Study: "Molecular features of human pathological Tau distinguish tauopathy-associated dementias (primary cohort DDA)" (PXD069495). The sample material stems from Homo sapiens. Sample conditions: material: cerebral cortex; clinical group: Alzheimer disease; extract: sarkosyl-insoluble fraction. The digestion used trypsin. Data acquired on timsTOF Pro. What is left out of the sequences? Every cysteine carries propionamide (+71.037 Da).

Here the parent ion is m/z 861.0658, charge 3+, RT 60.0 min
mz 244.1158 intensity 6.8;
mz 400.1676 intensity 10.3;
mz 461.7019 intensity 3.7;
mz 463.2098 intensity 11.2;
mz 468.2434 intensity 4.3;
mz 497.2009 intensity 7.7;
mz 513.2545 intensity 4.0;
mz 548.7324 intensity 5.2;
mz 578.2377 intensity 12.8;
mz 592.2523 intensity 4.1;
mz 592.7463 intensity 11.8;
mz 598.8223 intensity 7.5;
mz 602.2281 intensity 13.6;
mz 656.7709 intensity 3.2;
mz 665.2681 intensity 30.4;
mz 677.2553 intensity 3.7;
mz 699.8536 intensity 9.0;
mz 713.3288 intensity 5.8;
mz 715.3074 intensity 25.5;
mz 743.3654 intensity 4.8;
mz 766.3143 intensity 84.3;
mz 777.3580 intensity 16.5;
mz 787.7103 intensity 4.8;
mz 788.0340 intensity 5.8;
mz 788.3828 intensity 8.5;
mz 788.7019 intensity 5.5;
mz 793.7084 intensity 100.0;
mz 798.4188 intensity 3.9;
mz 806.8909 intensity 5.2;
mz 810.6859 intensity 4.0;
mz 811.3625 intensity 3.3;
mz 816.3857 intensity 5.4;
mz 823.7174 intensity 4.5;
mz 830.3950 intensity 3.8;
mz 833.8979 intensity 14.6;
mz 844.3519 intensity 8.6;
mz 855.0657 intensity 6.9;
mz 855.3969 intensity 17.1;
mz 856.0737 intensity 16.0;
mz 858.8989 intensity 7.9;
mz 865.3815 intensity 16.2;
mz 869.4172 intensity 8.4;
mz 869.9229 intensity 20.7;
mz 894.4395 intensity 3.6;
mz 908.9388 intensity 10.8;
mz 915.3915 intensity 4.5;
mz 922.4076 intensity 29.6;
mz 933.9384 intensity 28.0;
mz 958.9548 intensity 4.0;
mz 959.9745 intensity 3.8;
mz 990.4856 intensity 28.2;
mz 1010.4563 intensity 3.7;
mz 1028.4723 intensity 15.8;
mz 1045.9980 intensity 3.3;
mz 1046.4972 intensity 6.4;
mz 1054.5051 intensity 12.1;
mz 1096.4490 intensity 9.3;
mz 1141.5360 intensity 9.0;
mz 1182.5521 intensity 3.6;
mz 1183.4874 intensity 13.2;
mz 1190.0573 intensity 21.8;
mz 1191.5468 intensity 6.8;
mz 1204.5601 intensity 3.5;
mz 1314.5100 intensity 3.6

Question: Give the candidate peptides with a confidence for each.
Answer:
#1 DSPCQLEALKLESCGVTSDNCR (99%)

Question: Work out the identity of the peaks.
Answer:
463.2098  y3 +NCR
578.2377  y4 +D
665.2681  y5 +S
766.3143  y6 +T
865.3815  y7 +V
922.4076  y8 +G
461.7019  y8^2
1096.4490  y9 +C
548.7324  y9^2
1183.4874  y10 +S
592.2523  y10^2
656.7709  y11^2 +E
777.3580  y13^2 +KL
833.8979  y14^2 +L
869.4172  y15^2 +A
933.9384  y16^2 +E
990.4856  y17^2 +L
1054.5051  y18^2 +Q
1141.5360  y19^2 +C
1190.0573  y20^2 +P
793.7084  y20^3
602.2281  b5
715.3074  b6 +L
844.3519  b7 +E
915.3915  b8 +A
1028.4723  b9 +L
699.8536  b12^2 +KLE
743.3654  b13^2 +S
830.3950  b14^2 +C
858.8989  b15^2 +G
958.9548  b17^2 +VT
1045.9980  y18-NH3^2
1010.4563  b9-H2O
855.0657  precursor-H2O^3
855.3969  precursor-NH3^3
400.1676  internal PCQ
713.3288  internal PCQLEA
1046.4972  y18-NH3^2 isotope